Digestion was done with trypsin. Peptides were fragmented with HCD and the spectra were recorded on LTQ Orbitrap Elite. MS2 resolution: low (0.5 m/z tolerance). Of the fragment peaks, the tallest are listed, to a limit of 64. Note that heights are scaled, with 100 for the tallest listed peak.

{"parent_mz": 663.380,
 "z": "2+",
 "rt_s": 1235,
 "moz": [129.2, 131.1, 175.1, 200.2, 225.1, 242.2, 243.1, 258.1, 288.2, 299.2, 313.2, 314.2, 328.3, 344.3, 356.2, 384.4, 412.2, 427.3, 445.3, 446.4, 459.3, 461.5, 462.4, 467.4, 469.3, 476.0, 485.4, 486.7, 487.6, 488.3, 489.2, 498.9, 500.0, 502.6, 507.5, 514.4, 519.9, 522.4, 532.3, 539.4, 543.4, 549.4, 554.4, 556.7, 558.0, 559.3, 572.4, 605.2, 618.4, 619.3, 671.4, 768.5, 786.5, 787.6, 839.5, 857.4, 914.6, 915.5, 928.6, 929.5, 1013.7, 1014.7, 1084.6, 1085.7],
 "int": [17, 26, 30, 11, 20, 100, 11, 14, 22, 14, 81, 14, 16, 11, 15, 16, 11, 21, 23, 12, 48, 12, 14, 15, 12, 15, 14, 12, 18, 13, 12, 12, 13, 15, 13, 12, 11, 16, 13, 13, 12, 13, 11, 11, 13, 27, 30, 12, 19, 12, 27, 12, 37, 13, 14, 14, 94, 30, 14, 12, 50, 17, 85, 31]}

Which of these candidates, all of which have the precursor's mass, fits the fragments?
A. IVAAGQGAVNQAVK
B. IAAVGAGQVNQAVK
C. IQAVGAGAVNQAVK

Result: C, IQAVGAGAVNQAVK. Matches (b and y ions) = 6 for A, 6 for B and 12 for C.

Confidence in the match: 99%
Fragment matches: 129.2 (y1-18), 225.1 (b2-17), 242.2 (b2), 299.2 (y3-18), 313.2 (b3), 384.4 (a4), 412.2 (b4), 427.3 (y4-18), 445.3 (y4), 469.3 (b5), 507.5 (y11(2+)), 522.4 (b6-18), 559.3 (y5), 786.5 (y8), 787.6 (y8 13C), 857.4 (y9), 914.6 (y10), 915.5 (y10 13C), 1013.7 (y11), 1014.7 (y11 13C), 1084.6 (y12), 1085.7 (y12 13C)